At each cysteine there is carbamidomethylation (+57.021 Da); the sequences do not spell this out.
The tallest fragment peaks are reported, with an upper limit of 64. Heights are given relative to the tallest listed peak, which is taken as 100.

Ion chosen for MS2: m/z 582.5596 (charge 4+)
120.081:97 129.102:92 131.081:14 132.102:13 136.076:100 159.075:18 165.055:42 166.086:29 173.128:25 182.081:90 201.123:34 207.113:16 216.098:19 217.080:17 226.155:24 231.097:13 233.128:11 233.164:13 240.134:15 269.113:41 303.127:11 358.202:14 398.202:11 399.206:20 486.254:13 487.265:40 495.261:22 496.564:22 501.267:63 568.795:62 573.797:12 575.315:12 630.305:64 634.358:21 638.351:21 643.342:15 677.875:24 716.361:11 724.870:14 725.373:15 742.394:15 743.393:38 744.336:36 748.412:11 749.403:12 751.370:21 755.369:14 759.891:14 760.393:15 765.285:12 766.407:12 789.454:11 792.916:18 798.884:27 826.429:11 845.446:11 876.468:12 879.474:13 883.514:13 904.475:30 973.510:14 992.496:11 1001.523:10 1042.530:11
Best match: GTVKDELTESPKYIQKQISY (confident, 99%)
Modifications: none
Error: +1.6 ppm
Explained intensity: 49%
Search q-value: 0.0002
Neutral mass: 2326.209 Da
Interpreted peaks: a2 = 131.081 | imm. Y = 136.076 | b2 = 159.075 | internal TV-CO = 173.128 | y1 = 182.081 | internal TV = 201.123 | internal ES = 217.080 | internal PK = 226.155 | internal TE = 231.097 | b3-H2O = 240.134 | y2 = 269.113 | internal KDEL = 486.254 | y12^3 = 495.261 | b5 = 501.267 | b6 = 630.305 | y10^2 = 634.358 | y5 = 638.351 | b12^2 = 643.342 | y11^2 = 677.875 | b13-NH3^2 = 716.361 | b13^2 = 724.870 | b7-H2O = 725.373 | y12^2 = 742.394 | b7 = 743.393 | y6 = 766.407 | y13^2 = 792.916 | b8-H2O = 826.429 | b15^2 = 845.446 | b17^2 = 973.510

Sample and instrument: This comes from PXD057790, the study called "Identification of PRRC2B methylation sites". The sample originates from Homo sapiens. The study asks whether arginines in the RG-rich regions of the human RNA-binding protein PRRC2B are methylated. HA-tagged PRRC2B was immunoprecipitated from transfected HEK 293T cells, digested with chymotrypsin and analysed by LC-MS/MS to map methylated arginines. Conditions of this sample: strain: HEK 293T; extract: chymotrypsin digest. Digestion of the proteins employed chymotrypsin. Fragmentation by HCD; spectra measured on Q Exactive.